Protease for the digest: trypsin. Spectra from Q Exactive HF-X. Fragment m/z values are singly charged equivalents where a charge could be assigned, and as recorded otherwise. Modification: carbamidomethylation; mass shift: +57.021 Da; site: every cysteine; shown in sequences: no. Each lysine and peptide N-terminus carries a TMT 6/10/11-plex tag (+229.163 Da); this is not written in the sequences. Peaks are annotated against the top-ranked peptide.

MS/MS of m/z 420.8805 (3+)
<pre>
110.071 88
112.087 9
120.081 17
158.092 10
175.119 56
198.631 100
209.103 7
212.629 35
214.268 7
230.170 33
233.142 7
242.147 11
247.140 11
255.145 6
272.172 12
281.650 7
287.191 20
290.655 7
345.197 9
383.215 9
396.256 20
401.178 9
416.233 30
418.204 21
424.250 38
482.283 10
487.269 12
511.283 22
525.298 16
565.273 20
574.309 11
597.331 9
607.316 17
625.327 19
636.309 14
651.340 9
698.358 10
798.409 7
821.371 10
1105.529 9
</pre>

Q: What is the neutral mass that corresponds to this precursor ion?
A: In daltons, 1259.620, from (m/z − 1.00728) × 3.

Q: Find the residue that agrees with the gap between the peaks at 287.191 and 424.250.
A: The gap equals 137.059 and corresponds to histidine (H), which has a residue mass of 137.059.

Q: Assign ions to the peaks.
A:
* 175.119 = y1 +R
* 418.204 = y3 +QD
* 565.273 = y4 +F
* 636.309 = y5 +A
* 287.191 = b1 +G
* 424.250 = b2 +H
* 212.629 = b2++
* 511.283 = b3 +S
* 625.327 = b4 +N
* 158.092 = y1-NH3
* 401.178 = y3-NH3
* 247.140 = b3-H2O++
* 607.316 = b4-H2O
* 396.256 = a2
* 597.331 = a4
* 110.071 = Imm-H
* 112.087 = Imm-R-NH3
* 120.081 = Imm-F
* 230.170 = whole tag

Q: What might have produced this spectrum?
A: GHSNAFQDR
Match confidence: 99%
Runners-up: none

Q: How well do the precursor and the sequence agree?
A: Calculated m/z: 420.8809; error: -1.0 ppm.

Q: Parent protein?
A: Elongin-A (ELOA, Q14241), residues 213 to 221.

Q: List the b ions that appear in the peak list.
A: b1, b2, b3 and b4.

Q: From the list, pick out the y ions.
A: y1, y3, y4 and y5.